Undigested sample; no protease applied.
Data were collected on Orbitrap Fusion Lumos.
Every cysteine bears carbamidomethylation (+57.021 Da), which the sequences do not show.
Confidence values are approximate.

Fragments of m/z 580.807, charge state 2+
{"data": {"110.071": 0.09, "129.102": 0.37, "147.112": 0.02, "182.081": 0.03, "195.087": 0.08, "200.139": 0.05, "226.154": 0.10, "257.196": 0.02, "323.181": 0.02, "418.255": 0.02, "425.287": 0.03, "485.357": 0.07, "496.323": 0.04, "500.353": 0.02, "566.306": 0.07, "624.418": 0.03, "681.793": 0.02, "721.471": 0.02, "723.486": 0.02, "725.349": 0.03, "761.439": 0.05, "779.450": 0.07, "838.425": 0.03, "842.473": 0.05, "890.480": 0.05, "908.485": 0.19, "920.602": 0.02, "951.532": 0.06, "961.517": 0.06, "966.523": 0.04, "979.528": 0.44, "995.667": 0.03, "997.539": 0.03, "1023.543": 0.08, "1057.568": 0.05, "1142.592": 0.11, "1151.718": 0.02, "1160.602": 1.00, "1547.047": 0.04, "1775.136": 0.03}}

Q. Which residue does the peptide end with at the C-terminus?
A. Tyrosine (Y)

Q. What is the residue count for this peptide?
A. Length: 10 residues.

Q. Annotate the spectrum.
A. {"182.081": "y1", "725.349": "y6", "838.425": "y7", "966.523": "y8", "1023.543": "y9", "195.087": "b2", "323.181": "b3", "779.450": "b7", "908.485": "b8", "979.528": "b9", "418.255": "b4-H2O", "761.439": "b7-H2O", "890.480": "b8-H2O", "961.517": "b9-H2O", "951.532": "a9", "1160.602": "prec", "110.071": "Imm-H"}

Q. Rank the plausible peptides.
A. HGKISKQEAY
Confidence in the match: 0.99

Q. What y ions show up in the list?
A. y1, y6, y7, y8 and y9.